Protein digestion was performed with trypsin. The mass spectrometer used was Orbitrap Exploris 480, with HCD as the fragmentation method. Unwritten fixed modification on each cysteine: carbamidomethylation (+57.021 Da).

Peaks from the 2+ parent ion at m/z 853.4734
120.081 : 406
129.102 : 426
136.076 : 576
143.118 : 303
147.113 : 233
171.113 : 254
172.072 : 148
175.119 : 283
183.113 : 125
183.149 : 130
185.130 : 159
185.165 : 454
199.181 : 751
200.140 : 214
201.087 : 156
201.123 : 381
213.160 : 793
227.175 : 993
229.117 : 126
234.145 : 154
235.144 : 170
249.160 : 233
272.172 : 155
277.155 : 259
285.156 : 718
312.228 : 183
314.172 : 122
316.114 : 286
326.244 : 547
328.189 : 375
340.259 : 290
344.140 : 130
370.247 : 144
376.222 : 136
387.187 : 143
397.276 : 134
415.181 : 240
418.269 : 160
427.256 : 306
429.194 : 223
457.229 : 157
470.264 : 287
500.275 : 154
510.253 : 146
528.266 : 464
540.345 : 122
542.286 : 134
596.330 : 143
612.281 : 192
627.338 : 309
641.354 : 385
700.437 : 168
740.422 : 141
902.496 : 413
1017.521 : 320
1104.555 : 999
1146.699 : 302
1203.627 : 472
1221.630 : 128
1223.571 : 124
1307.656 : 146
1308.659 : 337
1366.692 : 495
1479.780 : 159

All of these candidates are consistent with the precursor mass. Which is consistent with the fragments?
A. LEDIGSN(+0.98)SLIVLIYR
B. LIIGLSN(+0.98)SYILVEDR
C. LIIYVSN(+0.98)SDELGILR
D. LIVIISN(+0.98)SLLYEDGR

C. The b and y ions that match come to 2 for A, 6 for B, 10 for C and 4 for D.

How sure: very strong, 99%
Peak annotations: [(136.076, "Imm-Y"), (175.119, "y1"), (199.181, "a2"), (227.175, "b2"), (340.259, "b3"), (376.222, "int IYV"), (415.181, "int DELG"), (700.437, "y6"), (902.496, "y8"), (1017.521, "y9"), (1104.555, "y10"), (1203.627, "y11"), (1366.692, "y12"), (1479.780, "y13")]